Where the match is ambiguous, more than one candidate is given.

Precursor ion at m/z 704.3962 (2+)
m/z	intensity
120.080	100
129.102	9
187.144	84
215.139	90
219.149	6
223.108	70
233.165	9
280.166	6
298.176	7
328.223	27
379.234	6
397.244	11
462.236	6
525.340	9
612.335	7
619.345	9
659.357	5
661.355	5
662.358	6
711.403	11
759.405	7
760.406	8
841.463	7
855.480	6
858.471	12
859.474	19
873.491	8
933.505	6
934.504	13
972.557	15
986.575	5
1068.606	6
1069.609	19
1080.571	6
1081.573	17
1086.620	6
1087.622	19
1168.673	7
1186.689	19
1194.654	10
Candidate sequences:
- TLLFGEKPVTVFG (99%)
Precursor error: -2.2 ppm; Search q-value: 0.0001; Peptide ends: one end was not made by the enzyme; Order not shown by the fragments: T1-L2, G5-E6, P8-T10, F12-G13
Assignments:
m/z 223.108: y2
m/z 619.345: y6
m/z 933.505: y9
m/z 1080.571: y10
m/z 215.139: b2
m/z 328.223: b3
m/z 661.355: b6
m/z 1086.620: b10
m/z 858.471: y8-H2O
m/z 1068.606: b10-H2O
m/z 187.144: a2
m/z 280.166: internal PVT-H2O
m/z 298.176: internal PVT
m/z 397.244: internal PVTV
m/z 462.236: internal FGEK
m/z 120.080: imm(F)

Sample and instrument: Source species: Arabidopsis thaliana. The digesting enzyme was trypsin. Instrument: Orbitrap Fusion, HCD.